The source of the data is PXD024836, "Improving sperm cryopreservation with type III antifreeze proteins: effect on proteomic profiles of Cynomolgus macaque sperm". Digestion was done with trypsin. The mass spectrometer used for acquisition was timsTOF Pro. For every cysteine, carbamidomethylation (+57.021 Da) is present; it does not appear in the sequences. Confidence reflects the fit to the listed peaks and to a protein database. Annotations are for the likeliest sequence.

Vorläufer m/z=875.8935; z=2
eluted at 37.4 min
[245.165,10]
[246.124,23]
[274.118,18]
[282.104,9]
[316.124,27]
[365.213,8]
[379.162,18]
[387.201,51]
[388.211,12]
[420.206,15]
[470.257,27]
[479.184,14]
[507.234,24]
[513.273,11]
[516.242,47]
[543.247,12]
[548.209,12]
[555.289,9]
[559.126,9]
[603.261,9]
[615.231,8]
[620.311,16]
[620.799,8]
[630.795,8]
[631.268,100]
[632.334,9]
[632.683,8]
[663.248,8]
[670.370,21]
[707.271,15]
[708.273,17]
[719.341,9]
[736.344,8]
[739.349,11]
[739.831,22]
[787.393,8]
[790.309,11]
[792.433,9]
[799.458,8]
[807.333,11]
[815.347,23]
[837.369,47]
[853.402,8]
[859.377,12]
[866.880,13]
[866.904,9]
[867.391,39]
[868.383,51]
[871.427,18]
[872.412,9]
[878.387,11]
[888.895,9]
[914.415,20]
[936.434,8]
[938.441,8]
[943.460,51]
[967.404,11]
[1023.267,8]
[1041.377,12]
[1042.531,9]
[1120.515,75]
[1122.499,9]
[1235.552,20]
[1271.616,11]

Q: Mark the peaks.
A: y4 = 420.21, y5 = 507.23, y6 = 620.31, y8 = 837.37, y9 = 936.43, y11 = 1120.52, y12 = 1235.55, b2 = 274.12, b3 = 387.20, b4 = 516.24, b5 = 631.27, b7 = 815.35, b8 = 914.42, a2 = 246.12, precursor-H2O²⁺ = 866.88, precursor-NH3²⁺ = 867.39

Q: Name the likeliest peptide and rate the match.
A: CLLEDPSVGCISGSEK (confident)

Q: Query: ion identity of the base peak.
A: m/z 631.268 is identified as b5, representing the first 5 residues (CLLED), charge 1+.